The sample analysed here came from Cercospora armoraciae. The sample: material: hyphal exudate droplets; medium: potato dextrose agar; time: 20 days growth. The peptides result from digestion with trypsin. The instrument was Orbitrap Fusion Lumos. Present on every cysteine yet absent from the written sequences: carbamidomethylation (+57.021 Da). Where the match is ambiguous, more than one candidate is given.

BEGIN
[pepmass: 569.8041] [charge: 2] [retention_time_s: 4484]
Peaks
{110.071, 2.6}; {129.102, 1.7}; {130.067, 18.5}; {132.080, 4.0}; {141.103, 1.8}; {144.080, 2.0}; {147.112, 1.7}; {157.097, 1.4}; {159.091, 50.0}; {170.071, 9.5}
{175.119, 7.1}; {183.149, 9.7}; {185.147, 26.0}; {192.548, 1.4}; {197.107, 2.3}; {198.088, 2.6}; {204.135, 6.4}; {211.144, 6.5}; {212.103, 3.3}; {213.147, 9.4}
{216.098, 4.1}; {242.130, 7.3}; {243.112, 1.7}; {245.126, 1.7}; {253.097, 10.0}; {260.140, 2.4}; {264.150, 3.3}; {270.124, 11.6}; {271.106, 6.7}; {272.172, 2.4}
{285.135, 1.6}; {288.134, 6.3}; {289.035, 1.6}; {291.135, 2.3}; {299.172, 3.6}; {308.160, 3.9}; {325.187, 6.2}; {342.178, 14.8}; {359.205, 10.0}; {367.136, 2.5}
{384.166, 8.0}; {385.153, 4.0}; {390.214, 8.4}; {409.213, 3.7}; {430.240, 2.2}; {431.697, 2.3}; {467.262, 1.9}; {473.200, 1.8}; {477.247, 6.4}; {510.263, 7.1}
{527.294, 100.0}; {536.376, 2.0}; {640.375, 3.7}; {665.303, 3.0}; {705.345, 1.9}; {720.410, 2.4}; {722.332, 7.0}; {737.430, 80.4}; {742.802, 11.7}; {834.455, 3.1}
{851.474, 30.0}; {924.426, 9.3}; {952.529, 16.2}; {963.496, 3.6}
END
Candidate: WTNPLPAPSR [0.99]
Modified residues: none; Molecular formula: C52H79N15O14; Calculated mass: 1137.5931 Da; Precursor error: +0.5 ppm; Matched intensity: 67%; Cleavages seen: 8 of 9
Fragment matches:
159.091	Imm-W
175.119	y_1+
183.149	internal-PL-CO
198.088	internal-TN-H2O
211.144	internal-PL
212.103	internal-NP
216.098	internal-TN
245.126	y_2-NH3+
260.140	a_2+
264.150	y_5++
270.124	b_2-H2O+
288.134	b_2+
325.187	internal-NPL
342.178	y_3-NH3+
359.205	y_3+
384.166	b_3-H2O+
385.153	b_3-NH3+
430.240	y_4+
510.263	y_5-NH3+
527.294	y_5+
640.375	y_6+
720.410	y_7-NH3+
737.430	y_7+
834.455	y_8-NH3+
851.474	y_8+
952.529	y_9+